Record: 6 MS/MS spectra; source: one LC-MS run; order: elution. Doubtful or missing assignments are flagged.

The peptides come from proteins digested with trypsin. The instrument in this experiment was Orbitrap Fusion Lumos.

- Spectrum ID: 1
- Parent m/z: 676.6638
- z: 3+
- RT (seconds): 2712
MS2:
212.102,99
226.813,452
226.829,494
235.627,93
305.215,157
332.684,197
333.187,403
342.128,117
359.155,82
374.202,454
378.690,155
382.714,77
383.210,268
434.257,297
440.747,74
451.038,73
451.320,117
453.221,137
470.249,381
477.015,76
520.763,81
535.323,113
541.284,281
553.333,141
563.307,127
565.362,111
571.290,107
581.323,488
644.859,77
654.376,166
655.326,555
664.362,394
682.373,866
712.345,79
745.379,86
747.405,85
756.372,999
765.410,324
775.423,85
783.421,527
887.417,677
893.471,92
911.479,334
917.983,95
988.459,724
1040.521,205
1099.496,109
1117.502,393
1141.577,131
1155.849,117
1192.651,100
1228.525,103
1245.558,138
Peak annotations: y3 = 333.187; y4 = 470.249; y4 2+ = 235.627; y5 = 541.284; y6 = 655.326; y7 = 756.372; y7 2+ = 378.690; y8 = 887.417; y9 = 988.459; y10 = 1117.502; y11 = 1245.558; b1 = 434.257; b2 = 581.323; b3 = 682.373; b4 = 783.421; b5 = 911.479; b6 = 1040.521; b7 = 1141.577; y4-NH3 = 453.221; y10-H2O = 1099.496; y11-NH3 = 1228.525; b2-H2O = 563.307; b3-H2O = 664.362; b4-H2O = 765.410; b5-H2O = 893.471; a2 = 553.333; a3 = 654.376; int(TQE) = 359.155; tag ion = 305.215
Peptide: [+304.2071]-T[+27.9949]FTTQETMTNAHSAR (good, 90%)

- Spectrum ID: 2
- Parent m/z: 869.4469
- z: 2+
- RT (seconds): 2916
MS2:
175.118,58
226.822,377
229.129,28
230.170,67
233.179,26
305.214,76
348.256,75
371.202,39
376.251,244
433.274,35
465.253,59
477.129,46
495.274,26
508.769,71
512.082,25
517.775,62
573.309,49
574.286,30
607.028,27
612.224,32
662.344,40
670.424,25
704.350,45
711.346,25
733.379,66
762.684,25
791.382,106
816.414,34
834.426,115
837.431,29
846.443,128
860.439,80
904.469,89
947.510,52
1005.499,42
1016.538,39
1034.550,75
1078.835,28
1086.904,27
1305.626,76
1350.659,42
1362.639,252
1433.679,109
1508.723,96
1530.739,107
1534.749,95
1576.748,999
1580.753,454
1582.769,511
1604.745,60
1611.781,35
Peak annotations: y1 = 175.118; y6 = 573.309; y7 = 704.350; y8 = 791.382; y9 = 904.469; y14 = 1305.626; y15 = 1362.639; b1 = 376.251; b2 = 433.274; b5 = 662.344; b6 = 733.379; b7 = 834.426; b8 = 947.510; b9 = 1034.550; b12 = 1350.659; y2-NH3 = 229.129; y4-NH3 = 371.202; b7-H2O = 816.414; b9-H2O = 1016.538; a1 = 348.256; precursor-H2O 2+ = 860.439; tag ion = 305.214
Peptide: [+304.2071]-AGGGS[+27.9949]ATLSMGQAAAR (good, 85%); or something else (speculative, 15%)

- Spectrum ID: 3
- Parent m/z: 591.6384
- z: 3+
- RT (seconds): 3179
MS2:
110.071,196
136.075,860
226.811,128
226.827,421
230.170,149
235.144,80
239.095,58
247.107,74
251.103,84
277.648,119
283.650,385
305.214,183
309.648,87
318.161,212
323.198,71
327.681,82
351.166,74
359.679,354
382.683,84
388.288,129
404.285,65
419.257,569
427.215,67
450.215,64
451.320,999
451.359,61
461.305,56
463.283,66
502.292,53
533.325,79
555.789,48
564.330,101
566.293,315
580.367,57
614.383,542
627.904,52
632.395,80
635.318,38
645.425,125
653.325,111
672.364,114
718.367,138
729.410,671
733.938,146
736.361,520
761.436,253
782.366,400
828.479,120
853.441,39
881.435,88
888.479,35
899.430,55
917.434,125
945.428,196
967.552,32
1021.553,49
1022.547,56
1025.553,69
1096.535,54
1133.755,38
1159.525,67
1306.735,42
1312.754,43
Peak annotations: y1 = 451.320; y2 = 614.383; y3 = 729.410; y4 = 828.479; b1 = 419.257; b2 = 566.293; b3 = 653.325; b4 = 782.366; b5 = 945.428; b7 = 1159.525; b2-CH4SO = 502.292; b3-H2O = 635.318; b4-CH4SO = 718.367; b5-CH4SO = 881.435; a5 = 917.434; immonium Y = 136.075; tag ion = 305.214
Peptide: [+304.2071]-NM[+15.9949]ST[+27.9949]YVDYK[+304.2071] (good, 90%)

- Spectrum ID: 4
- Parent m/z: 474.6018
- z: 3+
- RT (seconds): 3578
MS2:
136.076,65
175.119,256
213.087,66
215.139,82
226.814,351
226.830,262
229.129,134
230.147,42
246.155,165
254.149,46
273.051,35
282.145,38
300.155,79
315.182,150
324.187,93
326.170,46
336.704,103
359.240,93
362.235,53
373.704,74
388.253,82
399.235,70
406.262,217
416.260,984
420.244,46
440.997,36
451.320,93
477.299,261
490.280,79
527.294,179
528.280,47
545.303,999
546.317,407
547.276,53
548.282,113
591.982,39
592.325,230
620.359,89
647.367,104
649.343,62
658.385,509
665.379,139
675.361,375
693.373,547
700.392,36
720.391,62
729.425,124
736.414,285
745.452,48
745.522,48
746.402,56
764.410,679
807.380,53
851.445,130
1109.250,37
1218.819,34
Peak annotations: y1 = 175.119; y2 = 246.155; y3 = 359.240; y4 = 416.260; y5 = 545.303; y6 = 658.385; y7 = 729.425; b1 = 406.262; b2 = 477.299; b3 = 592.325; b4 = 693.373; b5 = 764.410; y2-NH3 = 229.129; y4-NH3 = 399.235; y5-H2O = 527.294; y5-NH3 = 528.280; b4-H2O = 675.361; b5-H2O = 746.402; a4 = 665.379; a5 = 736.414; int(LEG-H2O) = 282.145; int(LEG) = 300.155
Peptide: [+304.2071]-TAS[+27.9949]TALEGIAR (good, 85%); or [+304.2071]-TAST[+27.9949]ALEGIAR (speculative, 5%)
Too few site-determining ions to place the modification firmly.

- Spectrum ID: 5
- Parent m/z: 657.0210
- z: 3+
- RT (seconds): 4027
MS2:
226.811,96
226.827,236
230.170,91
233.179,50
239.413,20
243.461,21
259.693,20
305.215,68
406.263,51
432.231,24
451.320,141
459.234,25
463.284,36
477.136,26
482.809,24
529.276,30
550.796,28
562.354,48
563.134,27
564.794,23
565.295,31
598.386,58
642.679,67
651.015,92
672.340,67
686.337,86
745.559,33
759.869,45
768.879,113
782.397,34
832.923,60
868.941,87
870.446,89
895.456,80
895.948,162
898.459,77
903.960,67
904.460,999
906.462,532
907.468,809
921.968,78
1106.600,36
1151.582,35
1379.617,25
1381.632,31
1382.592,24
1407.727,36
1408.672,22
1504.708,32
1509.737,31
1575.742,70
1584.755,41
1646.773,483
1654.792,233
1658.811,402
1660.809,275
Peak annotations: y1 = 451.320; y2 = 598.386; y4 2+ = 432.231; y11 2+ = 782.397; b1 = 406.263; b2 = 463.284; b3 = 562.354; b8 = 1106.600; precursor-H2O 3+ = 651.015; tag ion = 305.215
Peptide: [+304.2071]-TGVSNTLENEFK[+304.2071] plus a sodium ion in place of a proton (+21.982 Da), site not determined (tentative, 40%); or something else (tentative, 60%)

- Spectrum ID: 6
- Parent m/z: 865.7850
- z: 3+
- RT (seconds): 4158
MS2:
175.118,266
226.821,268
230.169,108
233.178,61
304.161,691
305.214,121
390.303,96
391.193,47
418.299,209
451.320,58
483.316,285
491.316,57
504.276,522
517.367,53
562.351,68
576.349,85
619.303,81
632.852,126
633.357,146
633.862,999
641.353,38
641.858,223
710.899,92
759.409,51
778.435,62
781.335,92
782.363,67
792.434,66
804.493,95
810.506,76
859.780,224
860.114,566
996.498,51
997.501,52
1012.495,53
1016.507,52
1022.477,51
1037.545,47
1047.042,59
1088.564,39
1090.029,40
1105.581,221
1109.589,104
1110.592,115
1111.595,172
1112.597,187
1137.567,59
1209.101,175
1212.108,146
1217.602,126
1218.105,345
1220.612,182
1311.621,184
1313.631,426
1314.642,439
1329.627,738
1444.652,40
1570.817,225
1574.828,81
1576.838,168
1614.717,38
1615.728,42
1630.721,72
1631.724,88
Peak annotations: nothing assigned
Peptide: unassigned